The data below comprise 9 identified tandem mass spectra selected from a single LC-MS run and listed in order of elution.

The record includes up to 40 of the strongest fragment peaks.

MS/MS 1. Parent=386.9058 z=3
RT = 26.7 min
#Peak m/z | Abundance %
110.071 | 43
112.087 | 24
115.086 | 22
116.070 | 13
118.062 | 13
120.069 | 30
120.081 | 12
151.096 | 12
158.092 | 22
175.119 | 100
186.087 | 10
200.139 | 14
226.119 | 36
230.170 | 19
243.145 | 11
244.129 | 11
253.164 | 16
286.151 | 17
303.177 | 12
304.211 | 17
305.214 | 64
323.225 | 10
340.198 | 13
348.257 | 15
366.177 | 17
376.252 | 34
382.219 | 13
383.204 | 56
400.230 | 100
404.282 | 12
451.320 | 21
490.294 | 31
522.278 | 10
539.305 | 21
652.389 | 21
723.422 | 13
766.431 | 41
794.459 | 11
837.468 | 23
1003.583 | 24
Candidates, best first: {"[TMTpro]-ANLRPQR": "very high, 99%"}
Fragment assignments:
* 175.119 = y1
* 303.177 = y2
* 400.230 = y3
* 376.252 = b1
* 490.294 = b2
* 158.092 = y1-NH3
* 286.151 = y2-NH3
* 382.219 = y3-H2O
* 383.204 = y3-NH3
* 539.305 = y4-NH3
* 652.389 = y5-NH3
* 766.431 = y6-NH3
* 348.257 = a1
* 226.119 = int(PQ)
* 112.087 = imm. R-NH3
* 305.214 = tag ion

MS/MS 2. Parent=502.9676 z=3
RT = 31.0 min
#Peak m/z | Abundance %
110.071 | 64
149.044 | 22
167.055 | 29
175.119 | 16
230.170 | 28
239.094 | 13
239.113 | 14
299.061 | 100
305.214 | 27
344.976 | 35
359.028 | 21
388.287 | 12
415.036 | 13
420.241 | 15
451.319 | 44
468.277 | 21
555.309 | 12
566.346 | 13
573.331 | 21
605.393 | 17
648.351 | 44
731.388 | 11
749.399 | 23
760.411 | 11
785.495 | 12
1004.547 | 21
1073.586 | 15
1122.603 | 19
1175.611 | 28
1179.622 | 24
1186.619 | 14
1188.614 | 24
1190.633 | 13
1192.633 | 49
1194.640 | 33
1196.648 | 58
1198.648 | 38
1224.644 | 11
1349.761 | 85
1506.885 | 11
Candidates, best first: {"[TMTpro]-ERPQSPGK[TMTpro]": "high, 90%"}
Fragment assignments:
* 451.319 = y1
* 605.393 = y3
* 573.331 = b2-NH3
* 1506.885 = prec
* 305.214 = tag ion

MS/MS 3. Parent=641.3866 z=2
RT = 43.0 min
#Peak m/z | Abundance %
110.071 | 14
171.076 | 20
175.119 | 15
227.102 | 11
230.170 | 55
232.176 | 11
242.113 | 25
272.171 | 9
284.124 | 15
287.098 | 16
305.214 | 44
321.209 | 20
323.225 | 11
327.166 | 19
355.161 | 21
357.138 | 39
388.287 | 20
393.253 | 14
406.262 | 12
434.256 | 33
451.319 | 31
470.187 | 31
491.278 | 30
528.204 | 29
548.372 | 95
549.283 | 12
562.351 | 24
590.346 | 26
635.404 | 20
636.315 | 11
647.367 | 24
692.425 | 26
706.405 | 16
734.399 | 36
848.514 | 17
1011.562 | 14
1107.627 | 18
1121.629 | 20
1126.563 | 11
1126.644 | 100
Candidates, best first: {"[TMTpro]-EGVGSPK[TMTpro]": "very high, 99%"}
Fragment assignments:
* 451.319 = y1
* 548.372 = y2
* 635.404 = y3
* 692.425 = y4
* 848.514 = y6
* 434.256 = b1
* 491.278 = b2
* 590.346 = b3
* 647.367 = b4
* 734.399 = b5
* 406.262 = a1
* 562.351 = a3
* 706.405 = a5
* 242.113 = int(GSP)
* 305.214 = tag ion

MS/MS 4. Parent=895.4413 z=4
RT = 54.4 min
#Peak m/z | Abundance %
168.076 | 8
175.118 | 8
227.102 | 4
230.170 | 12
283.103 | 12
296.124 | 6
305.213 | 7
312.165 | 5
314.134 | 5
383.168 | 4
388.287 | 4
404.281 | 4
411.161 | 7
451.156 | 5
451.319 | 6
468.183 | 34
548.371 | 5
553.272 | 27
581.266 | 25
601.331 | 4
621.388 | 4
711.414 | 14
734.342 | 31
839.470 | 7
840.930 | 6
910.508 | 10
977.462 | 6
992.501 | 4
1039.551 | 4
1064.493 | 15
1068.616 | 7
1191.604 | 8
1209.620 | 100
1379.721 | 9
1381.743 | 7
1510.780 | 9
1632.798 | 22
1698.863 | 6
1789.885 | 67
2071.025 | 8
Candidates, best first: {"[TMTpro]-EDK[TMTpro]SPSEESTTTTSPESISGSVPSSGSSGR": "high, 90%"}
Fragment assignments:
* 175.118 = y1
* 734.342 = y8
* 977.462 = y11
* 1064.493 = y12
* 1068.616 = b4
* 1381.743 = b7
* 1510.780 = b8
* 1698.863 = b10
* 840.930 = b10-H2O^2+
* 992.501 = b13-H2O^2+
* 2071.025 = b14-H2O
* 305.213 = tag ion

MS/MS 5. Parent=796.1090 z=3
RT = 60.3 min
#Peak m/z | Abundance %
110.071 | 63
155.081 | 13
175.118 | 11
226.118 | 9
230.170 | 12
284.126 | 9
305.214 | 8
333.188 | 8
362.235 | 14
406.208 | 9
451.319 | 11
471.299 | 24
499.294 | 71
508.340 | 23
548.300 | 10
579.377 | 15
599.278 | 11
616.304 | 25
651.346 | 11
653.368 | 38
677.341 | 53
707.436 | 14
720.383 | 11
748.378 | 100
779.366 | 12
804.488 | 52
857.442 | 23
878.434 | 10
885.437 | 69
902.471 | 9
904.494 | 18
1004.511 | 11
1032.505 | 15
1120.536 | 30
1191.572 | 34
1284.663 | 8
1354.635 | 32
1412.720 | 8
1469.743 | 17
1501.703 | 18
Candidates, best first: {"[TMTpro]-GHPGPPGPPGEQGLPGAAGK[TMTpro]": "very high, 99%"}
Fragment assignments:
* 451.319 = y1
* 508.340 = y2
* 579.377 = y3
* 707.436 = y5
* 804.488 = y6
* 362.235 = b1
* 499.294 = b2
* 653.368 = b4
* 904.494 = b7
* 1284.663 = b11
* 1412.720 = b12
* 1469.743 = b13
* 471.299 = a2
* 226.118 = int(PGA)
* 284.126 = int(PGE)
* 406.208 = int(PGPPG)
* 110.071 = imm. H
* 305.214 = tag ion

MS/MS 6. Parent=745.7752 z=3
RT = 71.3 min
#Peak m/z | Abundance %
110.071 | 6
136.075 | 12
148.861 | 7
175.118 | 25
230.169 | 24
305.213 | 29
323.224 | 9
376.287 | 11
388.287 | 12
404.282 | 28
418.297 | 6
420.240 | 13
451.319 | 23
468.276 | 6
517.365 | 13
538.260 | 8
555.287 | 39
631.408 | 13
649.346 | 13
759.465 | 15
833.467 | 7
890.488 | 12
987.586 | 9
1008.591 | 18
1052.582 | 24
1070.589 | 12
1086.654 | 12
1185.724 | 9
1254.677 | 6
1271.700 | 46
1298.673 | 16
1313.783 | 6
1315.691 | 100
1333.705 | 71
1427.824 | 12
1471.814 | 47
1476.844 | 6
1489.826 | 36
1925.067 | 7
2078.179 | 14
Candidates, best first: {"[TMTpro]-VINQYQVVK[TMTpro]PPADR": "very high, 99%"}
Fragment assignments:
* 175.118 = y1
* 555.287 = y5
* 987.586 = y6
* 1086.654 = y7
* 1185.724 = y8
* 1313.783 = y9
* 1476.844 = y10
* 404.282 = b1
* 517.365 = b2
* 631.408 = b3
* 759.465 = b4
* 538.260 = y5-NH3
* 376.287 = a1
* 136.075 = imm. Y
* 305.213 = tag ion

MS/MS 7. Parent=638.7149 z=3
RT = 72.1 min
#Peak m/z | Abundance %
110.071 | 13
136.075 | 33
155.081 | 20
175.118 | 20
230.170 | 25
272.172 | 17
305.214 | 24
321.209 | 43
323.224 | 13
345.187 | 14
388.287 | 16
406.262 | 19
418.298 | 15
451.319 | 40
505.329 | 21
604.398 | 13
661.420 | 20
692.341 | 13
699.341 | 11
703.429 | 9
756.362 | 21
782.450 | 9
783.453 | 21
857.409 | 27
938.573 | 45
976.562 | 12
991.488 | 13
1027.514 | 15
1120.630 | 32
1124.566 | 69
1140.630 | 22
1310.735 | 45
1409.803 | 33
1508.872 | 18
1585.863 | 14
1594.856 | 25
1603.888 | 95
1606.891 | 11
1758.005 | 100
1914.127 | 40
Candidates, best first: {"[TMTpro]-TVVGLSDAYK[TMTpro]PR": "very high, 99%"}
Fragment assignments:
* 175.118 = y1
* 272.172 = y2
* 938.573 = y5
* 1140.630 = y7
* 1310.735 = y9
* 1409.803 = y10
* 1508.872 = y11
* 406.262 = b1
* 505.329 = b2
* 604.398 = b3
* 661.420 = b4
* 976.562 = b7
* 1914.127 = prec
* 136.075 = imm. Y
* 305.214 = tag ion

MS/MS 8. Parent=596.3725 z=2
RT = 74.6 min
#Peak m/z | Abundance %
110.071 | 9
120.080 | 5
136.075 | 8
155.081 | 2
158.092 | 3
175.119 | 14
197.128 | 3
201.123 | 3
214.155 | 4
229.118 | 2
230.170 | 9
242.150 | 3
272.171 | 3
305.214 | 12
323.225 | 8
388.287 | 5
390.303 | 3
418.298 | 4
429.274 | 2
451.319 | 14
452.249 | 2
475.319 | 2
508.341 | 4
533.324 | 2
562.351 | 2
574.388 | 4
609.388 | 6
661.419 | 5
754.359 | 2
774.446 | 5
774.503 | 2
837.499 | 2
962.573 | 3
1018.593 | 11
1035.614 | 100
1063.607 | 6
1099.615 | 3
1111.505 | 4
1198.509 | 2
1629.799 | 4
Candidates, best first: {"[TMTpro]-LGVSLTAAR": "high, 90%"}
Fragment assignments:
* 175.119 = y1
* 774.446 = y8
* 418.298 = b1
* 475.319 = b2
* 574.388 = b3
* 661.419 = b4
* 774.503 = b5
* 158.092 = y1-NH3
* 390.303 = a1
* 305.214 = tag ion

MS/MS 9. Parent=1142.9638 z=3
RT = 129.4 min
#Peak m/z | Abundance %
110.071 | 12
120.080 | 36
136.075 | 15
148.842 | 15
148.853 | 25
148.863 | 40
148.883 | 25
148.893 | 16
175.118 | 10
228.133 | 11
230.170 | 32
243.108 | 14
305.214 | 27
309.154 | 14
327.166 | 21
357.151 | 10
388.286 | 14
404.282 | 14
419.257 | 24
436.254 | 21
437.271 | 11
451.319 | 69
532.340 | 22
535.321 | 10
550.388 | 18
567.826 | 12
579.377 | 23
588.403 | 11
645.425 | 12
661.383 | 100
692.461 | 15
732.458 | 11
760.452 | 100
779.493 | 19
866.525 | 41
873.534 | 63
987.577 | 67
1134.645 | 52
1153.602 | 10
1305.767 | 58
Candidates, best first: {"[TMTpro]-NLEVLNFFNNQIEELPTQISSLQK[TMTpro]": "very high, 99%"}
Fragment assignments:
* 451.319 = y1
* 579.377 = y2
* 692.461 = y3
* 779.493 = y4
* 866.525 = y5
* 1305.767 = y9
* 419.257 = b1
* 532.340 = b2
* 661.383 = b3
* 760.452 = b4
* 873.534 = b5
* 987.577 = b6
* 1134.645 = b7
* 732.458 = a4
* 228.133 = int(LN)
* 243.108 = int(NQ)
* 309.154 = int(PTQ-H2O)
* 327.166 = int(PTQ)
* 357.151 = int(NNQ)
* 120.080 = imm. F
* 305.214 = tag ion

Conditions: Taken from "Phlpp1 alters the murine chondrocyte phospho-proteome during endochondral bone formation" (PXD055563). organism=Mus musculus. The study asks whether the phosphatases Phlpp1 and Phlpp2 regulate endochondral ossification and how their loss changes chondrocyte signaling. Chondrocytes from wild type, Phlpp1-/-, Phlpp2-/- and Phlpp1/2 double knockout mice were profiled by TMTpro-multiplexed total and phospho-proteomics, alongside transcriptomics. The sample: material: chondrocytes; extract: total protein (unenriched); fraction: 02. Proteolysis was carried out with trypsin. Spectrometer: Orbitrap Fusion Lumos.